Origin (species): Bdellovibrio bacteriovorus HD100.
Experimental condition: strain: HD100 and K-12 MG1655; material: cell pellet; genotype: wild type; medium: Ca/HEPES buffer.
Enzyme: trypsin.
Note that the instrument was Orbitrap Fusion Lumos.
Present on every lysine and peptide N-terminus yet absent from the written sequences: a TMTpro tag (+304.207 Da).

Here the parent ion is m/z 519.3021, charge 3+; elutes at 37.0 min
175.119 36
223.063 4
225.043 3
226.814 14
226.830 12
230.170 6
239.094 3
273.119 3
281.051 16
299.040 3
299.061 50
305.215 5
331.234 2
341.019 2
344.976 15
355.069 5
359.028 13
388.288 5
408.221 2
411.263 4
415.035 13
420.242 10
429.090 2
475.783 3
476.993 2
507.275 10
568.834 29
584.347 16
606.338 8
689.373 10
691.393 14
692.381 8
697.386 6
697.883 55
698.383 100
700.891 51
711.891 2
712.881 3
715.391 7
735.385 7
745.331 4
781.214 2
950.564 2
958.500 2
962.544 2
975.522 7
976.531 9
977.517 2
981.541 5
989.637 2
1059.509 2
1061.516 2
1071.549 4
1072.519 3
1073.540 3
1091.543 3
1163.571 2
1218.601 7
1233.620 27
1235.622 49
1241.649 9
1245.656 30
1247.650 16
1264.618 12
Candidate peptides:
- DSVEKVDR - 99%
Theoretical neutral mass: 1554.8863 Da
Precursor error: -1.2 ppm
Intensity explained: 19%
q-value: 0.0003
Species: Bdellovibrio bacteriovorus
Order taken from the database: V6-D7
Explained peaks:
  175.119 y_1+
  568.834 y_7++
  584.347 b_5++
  691.393 b_7++
  507.275 b_2+
  420.242 b_1+
  606.338 b_3+
  735.385 b_4+
  305.215 tag ion
  411.263 y_4++
  273.119 y_2-NH3+
  475.783 y_5++
  950.564 y_5+